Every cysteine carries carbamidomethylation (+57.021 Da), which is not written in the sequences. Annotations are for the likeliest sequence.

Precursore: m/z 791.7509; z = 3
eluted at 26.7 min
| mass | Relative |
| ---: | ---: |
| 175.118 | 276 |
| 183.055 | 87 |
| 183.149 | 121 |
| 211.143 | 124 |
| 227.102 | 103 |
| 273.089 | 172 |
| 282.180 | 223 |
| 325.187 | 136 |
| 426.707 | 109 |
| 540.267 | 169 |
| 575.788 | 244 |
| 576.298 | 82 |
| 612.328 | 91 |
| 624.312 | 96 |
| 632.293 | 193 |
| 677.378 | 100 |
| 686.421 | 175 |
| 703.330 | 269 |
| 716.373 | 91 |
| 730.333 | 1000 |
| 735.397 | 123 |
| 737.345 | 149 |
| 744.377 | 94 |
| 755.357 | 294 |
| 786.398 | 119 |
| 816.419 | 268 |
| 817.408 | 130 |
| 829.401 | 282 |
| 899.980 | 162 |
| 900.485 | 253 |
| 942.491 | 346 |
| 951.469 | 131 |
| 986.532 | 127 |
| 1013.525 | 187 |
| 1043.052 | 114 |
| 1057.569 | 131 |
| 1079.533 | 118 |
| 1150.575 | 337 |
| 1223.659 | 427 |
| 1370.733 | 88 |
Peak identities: 175.118 is y1; 183.149 is internal PL-28; 211.143 is internal PL; 227.102 is b2; 282.180 is internal APL; 325.187 is internal PVQ; 540.267 is b5; 612.328 is y11^2; 730.333 is y6; 737.345 is b8-18; 755.357 is b8; 829.401 is y7; 942.491 is y8; 951.469 is b10; 1013.525 is y9; 1079.533 is b11; 1150.575 is b12; 1223.659 is y11
Best hit: PELEAGSAPVQAPLALVPEEAER (0.99)
Modified residues: none | Chemical formula: C104H169N27O36 | Calculated mass: 2372.2224 Da | Bonds covered: 11 of 22 | Protein: Period circadian protein homolog 1 (PER1, O15534) | Position in protein: 595-617 | Organism: Homo sapiens | Neutral mass: 2372.231 Da | Residues whose order the peaks leave open: P1-E2, L3-A5, G6-A8, P9-V10, P13-L14, P18-E22

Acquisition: The sample was sourced from Homo sapiens. Protein amino groups acetylated, ubiquitin removed by USP2 catalytic core, freed lysine amines chemically tagged; ubiquitinated peptides isolated by COFRADIC fractionation; LC-MS/MS on Q Exactive. Experimental condition: run type: fraction series; strain: Jurkat; material: cell lysate; extract: ubiquitinated peptides (COFRADIC enrichment); method: Q Exactive. For these spectra the fragmentation method was HCD.